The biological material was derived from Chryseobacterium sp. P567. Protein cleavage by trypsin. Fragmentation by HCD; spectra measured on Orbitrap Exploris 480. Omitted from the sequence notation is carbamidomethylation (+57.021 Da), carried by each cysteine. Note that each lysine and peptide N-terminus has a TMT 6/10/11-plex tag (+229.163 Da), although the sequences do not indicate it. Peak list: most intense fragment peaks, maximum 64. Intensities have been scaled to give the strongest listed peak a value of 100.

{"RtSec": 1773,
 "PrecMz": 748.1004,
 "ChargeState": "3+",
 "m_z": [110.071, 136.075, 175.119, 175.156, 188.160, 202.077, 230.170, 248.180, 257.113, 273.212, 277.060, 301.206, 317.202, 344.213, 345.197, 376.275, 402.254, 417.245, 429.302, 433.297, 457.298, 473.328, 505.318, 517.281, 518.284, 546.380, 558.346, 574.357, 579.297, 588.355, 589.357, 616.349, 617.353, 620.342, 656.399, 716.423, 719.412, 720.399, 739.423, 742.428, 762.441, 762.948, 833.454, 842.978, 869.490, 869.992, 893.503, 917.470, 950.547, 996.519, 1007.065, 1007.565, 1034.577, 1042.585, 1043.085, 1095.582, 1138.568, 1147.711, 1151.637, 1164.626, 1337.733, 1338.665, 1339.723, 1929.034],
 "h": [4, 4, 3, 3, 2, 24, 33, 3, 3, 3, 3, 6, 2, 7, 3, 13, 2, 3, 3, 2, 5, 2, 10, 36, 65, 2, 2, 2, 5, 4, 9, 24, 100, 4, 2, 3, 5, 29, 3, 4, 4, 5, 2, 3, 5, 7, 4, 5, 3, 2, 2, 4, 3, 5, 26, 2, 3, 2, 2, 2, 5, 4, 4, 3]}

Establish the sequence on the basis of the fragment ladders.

Taking the precursor at m/z 748.1004 with its charge of 3+, we get a neutral mass of 2241.279 Da.

y series, read from the C-terminus, beginning at water plus a proton (19.018):
y1 376.275: +357.257 = K(+229.16)
y2 505.318: +129.043 = E
y3 620.342: +115.024 = D
y4 719.412: +99.070 = V
y6 1147.711: +428.299 = a gap, perhaps A + K(+229.16)
Intact peptide (MH+) less the final y ion: 1094.58 = a stretch of undetermined residues

With a proton (1.007) as the starting point, the b ladder from the N-terminus reads:
b1 344.213: +343.206 = N with the terminal +229.16
b2 457.298: +113.085 = L/I
b3 558.346: +101.048 = T
b ion 833.454: +275.108 = a gap, perhaps F + Q, or M(+15.99) + Q
b ion 996.519: +163.065 = Y
b ion 1095.582: +99.063 = V

Putting the steps together: NLT(275.108 Da)YV(428.299 Da)VDEK. This is not a full sequence. L = Leu or Ile.

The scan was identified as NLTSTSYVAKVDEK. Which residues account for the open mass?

275.108 = STS (calculated 275.112)
428.299 = AK[+229.1629] (calculated 428.295)
Peptide mass: 2241.282 Da (calculated).

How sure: confident
Peak assignments: [(136.075, "Imm-Y"), (230.170, "cleaved tag"), (344.213, "b1"), (376.275, "y1"), (429.302, "a2"), (457.298, "b2"), (505.318, "y2"), (558.346, "b3"), (574.357, "y6 2+"), (620.342, "y3"), (719.412, "y4"), (742.428, "p-NH3 3+"), (762.441, "b10 2+"), (762.948, "b10 2+ M+1"), (833.454, "b6"), (842.978, "y11 2+"), (869.490, "b12 2+"), (869.992, "b12 2+ M+1"), (893.503, "y12 2+"), (996.519, "b7"), (1095.582, "b8"), (1147.711, "y6")]